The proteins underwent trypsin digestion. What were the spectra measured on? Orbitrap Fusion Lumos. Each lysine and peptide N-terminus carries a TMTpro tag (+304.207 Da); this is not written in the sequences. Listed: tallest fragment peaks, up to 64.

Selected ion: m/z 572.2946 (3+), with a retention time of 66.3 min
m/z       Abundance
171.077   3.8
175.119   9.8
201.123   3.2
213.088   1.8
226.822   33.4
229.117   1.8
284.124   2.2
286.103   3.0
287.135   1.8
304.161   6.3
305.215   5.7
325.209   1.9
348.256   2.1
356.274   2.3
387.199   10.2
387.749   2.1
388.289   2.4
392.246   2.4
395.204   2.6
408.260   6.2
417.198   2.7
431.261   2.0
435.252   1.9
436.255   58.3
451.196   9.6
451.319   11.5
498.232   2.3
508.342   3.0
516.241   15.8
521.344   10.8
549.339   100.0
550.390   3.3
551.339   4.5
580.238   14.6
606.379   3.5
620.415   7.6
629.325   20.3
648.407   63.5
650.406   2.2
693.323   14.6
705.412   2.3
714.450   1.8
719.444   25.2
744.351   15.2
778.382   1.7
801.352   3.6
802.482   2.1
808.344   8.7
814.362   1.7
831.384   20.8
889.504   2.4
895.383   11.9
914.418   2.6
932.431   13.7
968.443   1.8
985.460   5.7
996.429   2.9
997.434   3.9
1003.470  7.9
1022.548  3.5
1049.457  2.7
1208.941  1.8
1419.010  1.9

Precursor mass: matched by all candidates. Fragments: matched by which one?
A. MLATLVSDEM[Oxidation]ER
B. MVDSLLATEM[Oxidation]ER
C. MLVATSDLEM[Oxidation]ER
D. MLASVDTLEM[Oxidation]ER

Option C. Number of matched b and y ions: 6 for A, 5 for B, 13 for C and 8 for D.

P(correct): 99%
Marked peaks: 175.119 y1, 201.123 internal DL-CO, 229.117 internal DL, 287.135 y2-NH3, 304.161 y2, 305.215 tag ion, 387.199 y3-CH4SO, 408.260 a1, 417.198 internal TSDL, 436.255 b1, 451.196 y3, 516.241 y4-CH4SO, 521.344 a2, 549.339 b2, 580.238 y4, 620.415 a3, 629.325 y5-CH4SO, 648.407 b3, 693.323 y5, 719.444 b4, 744.351 y6-CH4SO, 802.482 b5-H2O, 808.344 y6, 831.384 y7-CH4SO, 895.383 y7, 932.431 y8-CH4SO, 996.429 y8, 1003.470 y9-CH4SO, 1022.548 b7, 1049.457 y9-H2O